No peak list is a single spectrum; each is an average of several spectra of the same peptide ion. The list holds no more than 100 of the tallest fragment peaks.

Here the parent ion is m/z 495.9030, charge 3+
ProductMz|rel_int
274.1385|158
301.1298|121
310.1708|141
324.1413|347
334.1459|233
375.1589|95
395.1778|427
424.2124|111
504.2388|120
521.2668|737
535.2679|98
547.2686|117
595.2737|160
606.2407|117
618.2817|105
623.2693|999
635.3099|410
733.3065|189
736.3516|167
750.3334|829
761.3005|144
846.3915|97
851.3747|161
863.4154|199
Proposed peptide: WHAPMIDNPNYK - 99%
Molecular formula: C68H96N18O18S
Calculated monoisotopic mass: 1484.6871 Da
Intensity explained: 84%
Bond coverage: 8 of 11
Fragment assignments: [(623.27, "b5"), (750.33, "y6"), (521.27, "y4"), (395.18, "b3"), (635.31, "y5"), (324.14, "b2"), (863.42, "y7"), (733.31, "y6-NH3"), (736.35, "b6"), (851.37, "b7"), (595.27, "a5"), (310.17, "y2"), (504.24, "y4-NH3"), (424.21, "y3"), (618.28, "y5-NH3"), (846.39, "y7-NH3"), (375.16, "int(PNY)")]

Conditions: Sample: Zea mays. Peptide fragmentation: CID.